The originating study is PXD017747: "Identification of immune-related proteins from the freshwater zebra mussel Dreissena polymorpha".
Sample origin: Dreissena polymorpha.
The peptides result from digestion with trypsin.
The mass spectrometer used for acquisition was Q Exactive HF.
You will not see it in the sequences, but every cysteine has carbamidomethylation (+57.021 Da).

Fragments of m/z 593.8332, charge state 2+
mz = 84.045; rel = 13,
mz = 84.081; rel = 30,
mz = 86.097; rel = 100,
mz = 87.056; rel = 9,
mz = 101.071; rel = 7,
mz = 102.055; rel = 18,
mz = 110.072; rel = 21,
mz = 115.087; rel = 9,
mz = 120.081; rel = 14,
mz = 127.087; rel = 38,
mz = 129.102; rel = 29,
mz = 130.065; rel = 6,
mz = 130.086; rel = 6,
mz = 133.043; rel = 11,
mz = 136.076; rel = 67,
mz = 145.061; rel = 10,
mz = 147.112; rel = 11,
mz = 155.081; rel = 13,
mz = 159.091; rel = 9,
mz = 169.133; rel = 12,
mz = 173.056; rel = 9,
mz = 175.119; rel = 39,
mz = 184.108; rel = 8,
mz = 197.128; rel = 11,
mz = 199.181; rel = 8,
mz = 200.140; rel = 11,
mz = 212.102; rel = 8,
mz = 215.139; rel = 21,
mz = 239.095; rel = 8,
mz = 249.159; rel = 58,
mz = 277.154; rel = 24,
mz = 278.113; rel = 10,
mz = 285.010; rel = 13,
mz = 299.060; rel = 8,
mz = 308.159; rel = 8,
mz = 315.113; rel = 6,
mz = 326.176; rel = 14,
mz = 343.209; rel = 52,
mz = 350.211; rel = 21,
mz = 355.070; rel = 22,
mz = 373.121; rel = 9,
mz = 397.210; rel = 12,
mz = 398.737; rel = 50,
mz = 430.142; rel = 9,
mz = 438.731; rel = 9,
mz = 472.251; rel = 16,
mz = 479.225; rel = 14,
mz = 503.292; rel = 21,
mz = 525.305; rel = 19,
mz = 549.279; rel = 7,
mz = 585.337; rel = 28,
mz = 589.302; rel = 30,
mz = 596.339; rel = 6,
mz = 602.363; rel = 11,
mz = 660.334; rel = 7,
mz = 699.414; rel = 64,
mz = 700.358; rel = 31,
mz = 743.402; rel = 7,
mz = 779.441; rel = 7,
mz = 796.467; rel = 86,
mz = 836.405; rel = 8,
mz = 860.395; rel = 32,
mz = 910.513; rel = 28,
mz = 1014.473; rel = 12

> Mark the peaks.
Imm-L/I at 86.10 | Imm-N at 87.06 | Imm-Y at 136.08 | int PV-CO at 169.13 | y1+ at 175.12 | int NP-CO at 184.11 | int PV at 197.13 | int NP at 212.10 | int TL at 215.14 | a2+ at 249.16 | b2+ at 277.15 | int YN at 278.11 | y6++ at 350.21 | y7++ at 398.74 | y4+ at 503.29 | int PVTLN at 525.31 | y5-NH3+ at 585.34 | y5+ at 602.36 | y6+ at 699.41 | y7-NH3+ at 779.44 | y7+ at 796.47 | y8+ at 910.51

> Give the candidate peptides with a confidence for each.
  IYNPPVTLNR 0.99

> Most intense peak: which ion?
m/z 86.097 is due to Imm-L/I, that is, the immonium ion of leucine or isoleucine.

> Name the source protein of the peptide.
Uncharacterized protein (DPMN_101636, A0A9D4RA92), residues 22 to 31.

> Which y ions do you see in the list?
y1, y4, y5, y6, y7 and y8.